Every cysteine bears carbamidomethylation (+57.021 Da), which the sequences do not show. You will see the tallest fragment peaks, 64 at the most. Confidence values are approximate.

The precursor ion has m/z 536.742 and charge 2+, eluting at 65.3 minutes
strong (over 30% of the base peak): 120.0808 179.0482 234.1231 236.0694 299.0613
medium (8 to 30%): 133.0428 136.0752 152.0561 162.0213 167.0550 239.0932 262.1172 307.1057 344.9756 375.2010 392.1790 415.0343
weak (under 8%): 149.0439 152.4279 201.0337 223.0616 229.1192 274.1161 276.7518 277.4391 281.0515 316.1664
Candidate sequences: {"NFLYDIAGC": "99%"}
PTMs: only the fixed ones
Molecular formula: C48H69N11O15S
Calculated mass: 1071.4695 Da
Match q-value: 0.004
Protein: GMP synthase [glutamine-hydrolyzing] (GMPS, P49915)
Position in protein: 205-213
Taxon: Homo sapiens
Neutral mass: 1071.469 Da
Annotated peaks:
120.0808 immonium F
133.0428 immonium C(cam)
136.0752 immonium Y
179.0482 y1
229.1192 int. DI
234.1231 a2
236.0694 y2
262.1172 b2
307.1057 y3
375.2010 b3
392.1790 int. LYD

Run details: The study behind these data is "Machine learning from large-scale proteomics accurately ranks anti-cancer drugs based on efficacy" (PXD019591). The sample is from Homo sapiens. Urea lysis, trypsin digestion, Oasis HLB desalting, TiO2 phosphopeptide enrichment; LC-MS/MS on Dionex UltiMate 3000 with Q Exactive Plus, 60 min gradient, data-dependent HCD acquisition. Peptides were generated by digestion with trypsin. MS used: Q Exactive Plus.